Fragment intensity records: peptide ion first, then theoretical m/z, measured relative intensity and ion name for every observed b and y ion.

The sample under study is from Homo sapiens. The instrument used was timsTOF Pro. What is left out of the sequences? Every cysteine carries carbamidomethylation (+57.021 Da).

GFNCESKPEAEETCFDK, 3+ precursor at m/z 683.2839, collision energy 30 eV
(865.3558, 999) (y14(2+)),
(799.3291, 671) (y6),
(922.3773, 659) (y15(2+)),
(464.6895, 516) (y7(2+)),
(460.7002, 509) (b8(2+)),
(205.0972, 451) (b2),
(785.3405, 412) (y13(2+)),
(569.2388, 405) (y4),
(928.3717, 402) (y7),
(689.7827, 363) (b12(2+)),
(670.2865, 350) (y5),
(695.2454, 340) (b6),
(1225.5042, 302) (y10),
(613.2557, 279) (y10(2+)),
(999.4088, 279) (y8),
(335.6469, 263) (y5(2+)),
(823.3403, 263) (b7),
(720.8192, 246) (y12(2+)),
(677.3032, 240) (y11(2+)),
(1120.4728, 185) (b10),
(608.2133, 152) (b5),
(1049.4357, 104) (b9),
(1353.5991, 32) (y11)

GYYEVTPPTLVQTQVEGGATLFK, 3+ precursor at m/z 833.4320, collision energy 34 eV
(893.4909, 999) (y17(2+)),
(993.5490, 918) (y19(2+)),
(944.0148, 779) (y18(2+)),
(921.5040, 764) (y9),
(384.1554, 676) (b3),
(513.1980, 661) (b4),
(693.3930, 661) (y7),
(636.3715, 602) (y6),
(822.4356, 551) (y8),
(1049.5626, 500) (y10),
(713.3141, 433) (b6),
(1377.7373, 426) (y13),
(612.2664, 404) (b5),
(1278.6688, 345) (y12)

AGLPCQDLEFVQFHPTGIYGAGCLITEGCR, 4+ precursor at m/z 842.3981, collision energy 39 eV
(622.2614, 999) (y5),
(242.1499, 651) (b3),
(848.4294, 620) (y7),
(1151.5518, 610) (b21(2+)),
(855.4029, 574) (b8),
(949.4487, 533) (b17(2+)),
(735.3474, 507) (y13(2+)),
(1005.9907, 492) (b18(2+)),
(1116.0331, 435) (b20(2+)),
(392.1711, 405) (y3),
(1008.4601, 364) (y8),
(521.2137, 302) (y4),
(1180.0624, 302) (b22(2+)),
(735.3454, 271) (y6),
(742.3188, 271) (b7),
(1065.4816, 266) (y9),
(1505.7094, 241) (b13),
(1230.5824, 179) (b11)

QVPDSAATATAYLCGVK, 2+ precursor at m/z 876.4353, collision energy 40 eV
(1176.5531, 999) (b12),
(463.2333, 738) (y4),
(739.3807, 706) (y6),
(527.2460, 674) (b5),
(810.4178, 674) (y7),
(576.3174, 619) (y5),
(770.3679, 539) (b8),
(982.5026, 491) (y9),
(1083.5503, 484) (y10),
(841.4050, 476) (b9),
(911.4655, 436) (y8),
(1312.6566, 357) (y13),
(1154.5874, 254) (y11),
(669.3203, 79) (b7)

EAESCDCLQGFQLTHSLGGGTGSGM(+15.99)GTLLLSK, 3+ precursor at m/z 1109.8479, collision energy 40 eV
(1118.0756, 999) (y23(2+)),
(852.2498, 805) (b7),
(1017.4382, 616) (b18(2+)),
(1182.1049, 563) (y24(2+)),
(1089.5648, 549) (y22(2+)),
(844.9354, 525) (y18(2+)),
(573.3970, 502) (y5),
(1547.6993, 497) (b30(2+)),
(935.5230, 483) (y9),
(1376.1757, 464) (y27(2+)),
(1153.4943, 445) (b22(2+)),
(1124.9835, 426) (b21(2+)),
(1093.3925, 407) (b9),
(952.0013, 374) (y20(2+)),
(1197.0103, 360) (b23(2+)),
(932.3854, 350) (b16(2+)),
(895.4593, 346) (y19(2+)),
(577.1923, 336) (b5),
(460.3130, 327) (y4),
(965.3339, 327) (b8),
(1180.6241, 303) (y12),
(1351.6886, 294) (y15),
(1294.6671, 241) (y14),
(1237.6456, 232) (y13),
(692.2192, 204) (b6),
(878.5016, 166) (y8)

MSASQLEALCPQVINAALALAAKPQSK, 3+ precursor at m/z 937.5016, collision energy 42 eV
(587.3511, 999) (y5),
(377.1489, 910) (b4),
(1097.1067, 774) (y21(2+)),
(931.4553, 706) (b9),
(658.3882, 596) (y6),
(860.5094, 596) (y17(2+)),
(818.3713, 539) (b8),
(1153.6487, 534) (y22(2+)),
(729.4254, 497) (y7),
(997.0668, 497) (y19(2+)),
(842.5094, 466) (y8),
(1282.7478, 429) (y13),
(1032.5853, 419) (y20(2+)),
(698.4196, 408) (y14(2+)),
(1415.6658, 398) (b13),
(913.5466, 387) (y9),
(1217.6780, 361) (y23(2+)),
(505.2075, 340) (b5),
(747.3342, 330) (b7),
(459.2562, 319) (y4),
(1091.4860, 288) (b10),
(1026.6306, 241) (y10),
(1097.6677, 209) (y11),
(940.5248, 173) (y18(2+)),
(618.2916, 105) (b6)

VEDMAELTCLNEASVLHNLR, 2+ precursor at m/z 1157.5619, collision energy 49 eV
(675.2654, 999) (b6),
(652.3889, 916) (y5),
(1526.7744, 906) (y13),
(402.2459, 842) (y3),
(838.4894, 666) (y7),
(889.3972, 657) (b8),
(1152.6119, 629) (y10),
(539.3049, 601) (y4),
(788.3495, 601) (b7),
(1038.5691, 564) (y9),
(546.2228, 444) (b5),
(1162.5118, 351) (b10),
(751.4573, 268) (y6)

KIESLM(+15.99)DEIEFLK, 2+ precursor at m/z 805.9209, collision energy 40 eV
(407.2653, 999) (y3),
(260.1969, 924) (y2),
(893.4615, 716) (y7),
(1204.5765, 485) (b10),
(833.4073, 462) (b7),
(1153.5809, 312) (y9),
(718.3804, 271) (b6),
(1369.6555, 248) (y11),
(1040.4968, 225) (y8),
(571.3450, 52) (b5)

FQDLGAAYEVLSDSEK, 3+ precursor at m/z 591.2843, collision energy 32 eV
(565.2464, 999) (y5),
(678.3304, 900) (y6),
(478.2144, 749) (y4),
(339.6689, 703) (y6(2+)),
(276.1343, 645) (b2),
(391.1612, 534) (b3),
(995.4469, 500) (b9),
(777.3989, 424) (y7),
(866.4043, 424) (b8),
(703.3409, 418) (b7),
(363.1874, 401) (y3),
(504.2453, 383) (b4),
(632.3038, 343) (b6),
(906.4415, 273) (y8),
(1069.5048, 163) (y9)

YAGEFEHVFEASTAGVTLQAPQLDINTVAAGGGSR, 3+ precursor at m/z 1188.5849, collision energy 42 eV
(575.2896, 999) (y7),
(763.8997, 984) (y16(2+)),
(898.9099, 939) (b17(2+)),
(640.7828, 917) (b11(2+)),
(955.4520, 902) (b18(2+)),
(728.3812, 708) (y15(2+)),
(1099.0822, 686) (y23(2+)),
(1495.2325, 663) (b28(2+)),
(1526.7921, 626) (y16),
(1054.9999, 619) (b20(2+)),
(1013.0398, 604) (y21(2+)),
(1242.6381, 581) (y26(2+)),
(1455.7550, 559) (y15),
(1281.6110, 515) (b24(2+)),
(504.2525, 507) (y6),
(1367.5902, 500) (b12),
(1224.0975, 492) (b23(2+)),
(1566.2697, 477) (b30(2+)),
(889.4486, 447) (y10),
(1019.4813, 373) (b19(2+)),
(1002.5327, 358) (y11),
(1117.5596, 246) (y12)

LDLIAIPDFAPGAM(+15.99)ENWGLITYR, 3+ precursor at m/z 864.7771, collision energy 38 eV
(439.2299, 999) (y3),
(338.1823, 742) (y2),
(871.4219, 522) (y15(2+)),
(576.2958, 462) (y9(2+)),
(552.3140, 431) (y4)